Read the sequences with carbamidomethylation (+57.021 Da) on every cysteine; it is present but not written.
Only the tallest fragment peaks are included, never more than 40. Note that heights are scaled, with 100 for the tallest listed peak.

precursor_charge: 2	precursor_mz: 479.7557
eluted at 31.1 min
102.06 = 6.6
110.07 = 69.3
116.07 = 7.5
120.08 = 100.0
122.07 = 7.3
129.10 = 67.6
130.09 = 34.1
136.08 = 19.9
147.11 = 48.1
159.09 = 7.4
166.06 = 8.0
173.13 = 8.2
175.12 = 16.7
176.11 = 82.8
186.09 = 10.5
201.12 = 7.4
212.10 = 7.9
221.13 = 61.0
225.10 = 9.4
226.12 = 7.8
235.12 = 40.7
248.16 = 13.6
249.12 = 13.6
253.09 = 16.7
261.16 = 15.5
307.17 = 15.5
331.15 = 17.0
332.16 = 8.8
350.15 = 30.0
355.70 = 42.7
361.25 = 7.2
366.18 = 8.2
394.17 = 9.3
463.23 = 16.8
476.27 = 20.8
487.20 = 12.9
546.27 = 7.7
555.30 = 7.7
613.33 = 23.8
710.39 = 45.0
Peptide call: FTPHDITK (prob. 99%)
Calculated monoisotopic mass: 957.4920 Da; Mass error: +5.1 ppm; Bonds covered: 6 of 7; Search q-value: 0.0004; Source protein: ATPase expression protein 2, mitochondrial (CAALFM_C306740WA, Q5ADL2); Order not fixed by the main ion series: F1-T2
Fragment assignments:
mz,ion
147.11,y1 +K
248.16,y2 +T
361.25,y3 +I
476.27,y4 +D
613.33,y5 +H
307.17,y5(2+)
710.39,y6 +P
355.70,y6(2+)
249.12,b2 +FT
129.10,y1-H2O
130.09,y1-NH3
221.13,a2
225.10,internal-HD-CO
235.12,internal-PH
253.09,internal-HD
350.15,internal-PHD
366.18,internal-HDI
463.23,internal-PHDI
110.07,imm H
120.08,imm F

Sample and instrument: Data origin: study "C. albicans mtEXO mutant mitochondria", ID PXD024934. Organism: Candida albicans. Protease for the digest: trypsin. Run on LTQ Orbitrap Elite, fragmented with HCD.